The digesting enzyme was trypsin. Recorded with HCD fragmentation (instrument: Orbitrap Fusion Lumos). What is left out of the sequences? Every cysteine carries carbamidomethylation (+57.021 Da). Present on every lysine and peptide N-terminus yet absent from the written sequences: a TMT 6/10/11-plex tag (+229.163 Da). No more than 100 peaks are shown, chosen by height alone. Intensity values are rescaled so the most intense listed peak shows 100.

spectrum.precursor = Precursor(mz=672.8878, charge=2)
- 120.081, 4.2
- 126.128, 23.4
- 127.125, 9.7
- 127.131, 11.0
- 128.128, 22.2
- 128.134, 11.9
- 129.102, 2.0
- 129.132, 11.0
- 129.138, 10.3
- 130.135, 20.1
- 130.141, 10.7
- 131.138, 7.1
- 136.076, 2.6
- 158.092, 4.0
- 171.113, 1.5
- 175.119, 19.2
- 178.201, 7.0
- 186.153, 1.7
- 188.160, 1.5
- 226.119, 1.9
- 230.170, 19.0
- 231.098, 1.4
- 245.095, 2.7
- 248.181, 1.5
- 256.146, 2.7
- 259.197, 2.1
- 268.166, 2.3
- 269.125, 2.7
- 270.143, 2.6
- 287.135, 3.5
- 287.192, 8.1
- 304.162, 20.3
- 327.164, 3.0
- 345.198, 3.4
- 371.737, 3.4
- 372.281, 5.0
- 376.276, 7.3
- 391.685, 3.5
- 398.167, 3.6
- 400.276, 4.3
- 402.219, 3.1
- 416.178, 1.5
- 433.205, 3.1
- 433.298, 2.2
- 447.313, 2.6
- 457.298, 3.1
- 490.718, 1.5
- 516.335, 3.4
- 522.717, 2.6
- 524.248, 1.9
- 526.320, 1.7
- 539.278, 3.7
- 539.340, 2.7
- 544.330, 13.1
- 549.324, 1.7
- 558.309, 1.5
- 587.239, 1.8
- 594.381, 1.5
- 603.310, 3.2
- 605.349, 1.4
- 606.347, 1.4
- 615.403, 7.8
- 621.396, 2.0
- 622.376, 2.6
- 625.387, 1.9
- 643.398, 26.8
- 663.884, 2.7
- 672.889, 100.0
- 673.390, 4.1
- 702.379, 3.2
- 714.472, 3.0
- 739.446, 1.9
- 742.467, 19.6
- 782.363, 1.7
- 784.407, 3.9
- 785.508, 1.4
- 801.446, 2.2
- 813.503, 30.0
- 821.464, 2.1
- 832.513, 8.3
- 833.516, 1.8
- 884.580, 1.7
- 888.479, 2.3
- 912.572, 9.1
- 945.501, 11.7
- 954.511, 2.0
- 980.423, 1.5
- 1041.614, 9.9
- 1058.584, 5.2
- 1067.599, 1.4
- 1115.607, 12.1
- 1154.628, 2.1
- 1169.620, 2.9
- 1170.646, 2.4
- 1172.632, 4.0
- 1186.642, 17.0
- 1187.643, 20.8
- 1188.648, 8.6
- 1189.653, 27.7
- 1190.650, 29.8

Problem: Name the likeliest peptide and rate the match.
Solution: {"GLGSVVAVEER": 0.99}

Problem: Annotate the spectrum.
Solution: {"126.13": "tag reporter", "127.13": "tag reporter", "127.13": "tag reporter", "128.13": "tag reporter", "128.13": "tag reporter", "129.13": "tag reporter", "129.14": "tag reporter", "130.14": "tag reporter", "130.14": "tag reporter", "131.14": "tag reporter", "158.09": "y1-NH3", "171.11": "internal LG", "175.12": "y1", "230.17": "intact tag", "259.20": "a1", "287.14": "y2-NH3", "287.19": "b1", "304.16": "y2", "372.28": "a2", "400.28": "b2", "416.18": "y3-NH3", "433.21": "y3", "457.30": "b3", "516.34": "a4", "526.32": "b4-H2O", "544.33": "b4", "603.31": "y5", "615.40": "a5", "625.39": "b5-H2O", "643.40": "b5", "663.88": "prec-H2O 2+", "672.89": "prec 2+", "673.39": "prec 2+ isotope", "702.38": "y6", "714.47": "a6", "742.47": "b6", "785.51": "a7", "801.45": "y7", "813.50": "b7", "884.58": "a8", "888.48": "y8", "912.57": "b8", "945.50": "y9", "1041.61": "b9", "1058.58": "y10"}

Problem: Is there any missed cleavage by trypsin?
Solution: No site was missed.

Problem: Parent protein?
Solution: Epididymis-specific alpha-mannosidase (Man2b2, O54782), residues 953 to 963.

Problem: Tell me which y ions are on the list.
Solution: y1, y2, y3, y5, y6, y7, y8, y9 and y10.

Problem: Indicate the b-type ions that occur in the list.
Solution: b1, b2, b3, b4, b5, b6, b7, b8 and b9.